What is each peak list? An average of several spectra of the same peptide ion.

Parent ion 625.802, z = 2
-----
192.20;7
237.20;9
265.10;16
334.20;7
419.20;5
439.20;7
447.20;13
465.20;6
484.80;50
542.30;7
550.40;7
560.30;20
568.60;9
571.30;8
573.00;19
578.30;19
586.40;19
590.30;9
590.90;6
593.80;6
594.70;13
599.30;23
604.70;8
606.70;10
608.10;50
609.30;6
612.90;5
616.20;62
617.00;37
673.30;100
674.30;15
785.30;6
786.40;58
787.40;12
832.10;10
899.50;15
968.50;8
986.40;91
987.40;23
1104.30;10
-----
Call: YTSLISM(ox)YEK
Confidence: near certain
Could also be: none in contention
Modified residues: oxidation on M7 | Calculated monoisotopic mass: 1249.5900 Da | From protein: Chromodomain helicase hrp3 (hrp3, O14139) | Protein positions: 1377-1386 | Protein's organism: Schizosaccharomyces pombe
Identified fragments: 237.20 -> a2, 265.10 -> b2, 334.20 -> b3-18, 439.20 -> y3, 447.20 -> b4-18, 465.20 -> b4, 484.80 -> y8-18(2+), 550.40 -> a5, 560.30 -> b5-18, 578.30 -> b5, 586.40 -> y4, 673.30 -> y5, 674.30 -> y5 iso1, 786.40 -> y6, 787.40 -> y6 iso1, 899.50 -> y7, 968.50 -> y8-18, 986.40 -> y8, 987.40 -> y8 iso1

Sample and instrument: The sample originates from Schizosaccharomyces pombe. Note that fragmentation was by CID. Expect fragment mass errors of up to 0.5 m/z.